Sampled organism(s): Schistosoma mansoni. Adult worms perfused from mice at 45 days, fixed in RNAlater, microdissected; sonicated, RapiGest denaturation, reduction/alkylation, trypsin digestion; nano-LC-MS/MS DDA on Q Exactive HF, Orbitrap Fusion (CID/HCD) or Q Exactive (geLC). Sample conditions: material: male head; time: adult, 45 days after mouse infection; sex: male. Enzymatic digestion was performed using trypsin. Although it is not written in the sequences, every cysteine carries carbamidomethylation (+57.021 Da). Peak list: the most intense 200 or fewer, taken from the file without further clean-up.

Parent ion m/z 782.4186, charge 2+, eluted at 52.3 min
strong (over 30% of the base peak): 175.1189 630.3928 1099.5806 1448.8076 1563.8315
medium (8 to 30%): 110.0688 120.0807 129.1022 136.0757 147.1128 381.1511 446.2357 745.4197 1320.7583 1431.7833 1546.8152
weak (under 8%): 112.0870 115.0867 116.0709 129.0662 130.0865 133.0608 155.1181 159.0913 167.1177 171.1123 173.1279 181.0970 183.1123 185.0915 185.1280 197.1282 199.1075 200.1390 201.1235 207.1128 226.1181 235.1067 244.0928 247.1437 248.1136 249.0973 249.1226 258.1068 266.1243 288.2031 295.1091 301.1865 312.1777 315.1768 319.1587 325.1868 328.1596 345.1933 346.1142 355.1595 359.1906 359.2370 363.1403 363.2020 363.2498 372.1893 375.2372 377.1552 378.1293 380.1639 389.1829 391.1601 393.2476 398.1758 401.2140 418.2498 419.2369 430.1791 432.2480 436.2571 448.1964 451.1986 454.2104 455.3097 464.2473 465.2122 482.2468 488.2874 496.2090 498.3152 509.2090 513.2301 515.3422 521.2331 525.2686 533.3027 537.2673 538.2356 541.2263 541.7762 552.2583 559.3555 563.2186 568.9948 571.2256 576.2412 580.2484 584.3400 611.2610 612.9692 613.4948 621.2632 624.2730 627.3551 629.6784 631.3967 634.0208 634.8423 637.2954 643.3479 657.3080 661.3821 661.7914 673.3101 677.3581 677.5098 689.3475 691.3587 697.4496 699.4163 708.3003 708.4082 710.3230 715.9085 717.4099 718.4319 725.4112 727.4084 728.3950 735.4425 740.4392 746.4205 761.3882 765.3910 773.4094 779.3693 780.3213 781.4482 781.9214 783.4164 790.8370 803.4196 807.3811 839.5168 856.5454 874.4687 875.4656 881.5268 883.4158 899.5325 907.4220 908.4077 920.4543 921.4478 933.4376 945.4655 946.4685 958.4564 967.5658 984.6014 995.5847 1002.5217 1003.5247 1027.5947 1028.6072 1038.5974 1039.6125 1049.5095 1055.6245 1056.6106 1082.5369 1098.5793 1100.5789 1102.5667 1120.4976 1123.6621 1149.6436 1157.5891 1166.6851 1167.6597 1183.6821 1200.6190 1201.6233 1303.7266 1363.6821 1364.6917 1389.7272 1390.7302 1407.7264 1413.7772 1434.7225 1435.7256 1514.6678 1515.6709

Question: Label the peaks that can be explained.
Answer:
175.12	y1
515.34	y4
856.55	y7
984.60	y8
1055.62	y9
1183.68	y10
1320.76	y11
1448.81	y12
244.09	b2
381.15	b3
509.21	b4
580.25	b5
708.30	b6
807.38	b7
920.45	b8
1049.51	b9
1389.73	b12
498.32	y4-17
627.36	y5-17
740.44	y6-17
839.52	y7-17
967.57	y8-17
1038.60	y9-17
1303.73	y11-17
1431.78	y12-17
715.91	y12-18^2+
363.14	b3-18
563.22	b5-17
552.26	b10-17^2+
773.41	precursor-18^2+
1563.83	precursor
328.16	internal QAQ
110.07	imm. H
112.09	imm. R-17
1390.73	b12 13C

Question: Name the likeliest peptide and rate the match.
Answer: DQHQAQVIEALRR
How sure: 99%
Alternative assignments: none in contention

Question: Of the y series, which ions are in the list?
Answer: y1, y4, y7, y8, y9, y10, y11 and y12.

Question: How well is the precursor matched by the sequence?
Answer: Referenced to the computed m/z of 782.4211, the error is -3.3 ppm.